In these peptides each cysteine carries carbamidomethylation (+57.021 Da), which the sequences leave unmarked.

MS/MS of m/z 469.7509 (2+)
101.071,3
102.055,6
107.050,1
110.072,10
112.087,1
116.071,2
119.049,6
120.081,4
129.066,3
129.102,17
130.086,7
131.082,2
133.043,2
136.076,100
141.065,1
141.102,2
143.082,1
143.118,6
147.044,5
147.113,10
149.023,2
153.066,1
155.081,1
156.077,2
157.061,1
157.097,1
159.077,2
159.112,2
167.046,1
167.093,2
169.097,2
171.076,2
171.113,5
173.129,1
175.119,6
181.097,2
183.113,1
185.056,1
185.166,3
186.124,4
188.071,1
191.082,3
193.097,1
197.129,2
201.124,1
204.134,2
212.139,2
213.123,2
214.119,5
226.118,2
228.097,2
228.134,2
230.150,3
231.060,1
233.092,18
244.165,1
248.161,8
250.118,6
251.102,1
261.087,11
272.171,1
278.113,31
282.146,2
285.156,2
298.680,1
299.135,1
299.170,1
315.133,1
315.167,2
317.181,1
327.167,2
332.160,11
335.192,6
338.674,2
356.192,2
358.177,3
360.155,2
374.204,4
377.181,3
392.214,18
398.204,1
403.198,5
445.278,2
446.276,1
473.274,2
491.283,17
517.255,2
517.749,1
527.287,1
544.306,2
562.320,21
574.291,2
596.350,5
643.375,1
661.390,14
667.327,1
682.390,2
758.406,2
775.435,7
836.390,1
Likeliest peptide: YNVAVGSTK
Match confidence: very high, 99%
Backbone bonds with an ion: 8 of 8 | Protein: Interferon-induced, double-stranded RNA-activated protein kinase (PKR, R9RIQ6) | Location: 140-148 | Protein's organism: Pteropus alecto
Assignments:
mz,ion
147.113,y1
248.161,y2
335.192,y3
392.214,y4
491.283,y5
562.320,y6
661.390,y7
775.435,y8
278.113,b2
377.181,b3
129.102,y1-H2O
130.086,y1-NH3
230.150,y2-H2O
317.181,y3-H2O
374.204,y4-H2O
473.274,y5-H2O
544.306,y6-H2O
643.375,y7-H2O
758.406,y8-NH3
261.087,b2-NH3
360.155,b3-NH3
250.118,a2
143.118,int VA-CO
157.097,int VG
171.113,int VA
186.124,int NV-CO
214.119,int NV
228.134,int AVG
285.156,int NVA
315.167,int AVGS
136.076,imm Y

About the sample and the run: The sample material stems from Pteropus alecto. The sample: strain: PaKi (bat kidney cell line); material: cell lysate immunoprecipitate; treatment: Sindbis virus (SINV-GFP) infection; dose: MOI 0.5; time: 24 h post infection; extract: J2 anti-dsRNA antibody pull-down. Enzyme used for proteolysis: trypsin. Run on Q Exactive HF, fragmented with HCD.